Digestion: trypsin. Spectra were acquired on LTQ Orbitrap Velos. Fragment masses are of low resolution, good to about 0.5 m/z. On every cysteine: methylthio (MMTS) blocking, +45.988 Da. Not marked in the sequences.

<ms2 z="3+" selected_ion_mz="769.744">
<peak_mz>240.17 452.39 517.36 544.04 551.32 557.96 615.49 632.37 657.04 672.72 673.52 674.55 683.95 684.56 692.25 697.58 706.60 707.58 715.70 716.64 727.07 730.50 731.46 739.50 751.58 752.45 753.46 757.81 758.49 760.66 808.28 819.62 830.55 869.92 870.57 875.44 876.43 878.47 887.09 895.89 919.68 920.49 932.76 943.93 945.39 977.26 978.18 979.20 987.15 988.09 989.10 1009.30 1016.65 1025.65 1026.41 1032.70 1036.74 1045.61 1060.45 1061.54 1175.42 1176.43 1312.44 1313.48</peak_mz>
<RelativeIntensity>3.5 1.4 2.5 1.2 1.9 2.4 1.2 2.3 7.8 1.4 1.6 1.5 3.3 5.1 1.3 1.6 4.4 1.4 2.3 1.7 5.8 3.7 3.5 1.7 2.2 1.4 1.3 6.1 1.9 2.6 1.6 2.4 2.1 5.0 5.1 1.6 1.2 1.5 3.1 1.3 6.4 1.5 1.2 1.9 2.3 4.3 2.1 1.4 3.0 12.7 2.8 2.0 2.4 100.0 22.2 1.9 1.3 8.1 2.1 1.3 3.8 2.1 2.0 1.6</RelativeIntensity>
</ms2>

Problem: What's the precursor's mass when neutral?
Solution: Multiplying (m/z − 1.00728) by 3 gives a neutral mass of 2306.210 Da.

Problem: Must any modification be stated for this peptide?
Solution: No, none.

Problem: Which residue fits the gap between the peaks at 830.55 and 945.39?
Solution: The spacing comes out at 114.84. That corresponds to aspartate (D), residue mass 115.03.

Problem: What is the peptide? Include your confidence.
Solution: EKPDVTIIVHDDDVVDLLSGK 99%

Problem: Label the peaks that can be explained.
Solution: y5 at 517.36 | y6 at 632.37 | y8 at 830.55 | y9 at 945.39 | y10 at 1060.45 | y11 at 1175.42 | y12(2+) at 657.04 | y13(2+) at 706.60 | y15(2+) at 819.62 | y16(2+) at 869.92 | y17(2+) at 919.68 | y18(2+) at 977.26 | y19(2+) at 1025.65 | b18(2+) at 1009.30 | y19-H2O(2+) at 1016.65 | b2-H2O at 240.17 | b10-H2O(2+) at 557.96 | b13-H2O(2+) at 730.50 | b16-H2O(2+) at 887.09 | y10 M+1 at 1061.54 | y11 M+1 at 1176.43

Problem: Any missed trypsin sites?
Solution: There are none.

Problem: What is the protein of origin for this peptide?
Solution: Sterol carrier protein 2 (BEMITA_LOCUS4304, A0A9P0F0X0), residues 480 to 500.

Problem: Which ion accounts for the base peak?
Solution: m/z 1025.65 is identified as y19(2+), representing the last 19 residues (PDVTIIVHDDDVVDLLSGK), charge 2+.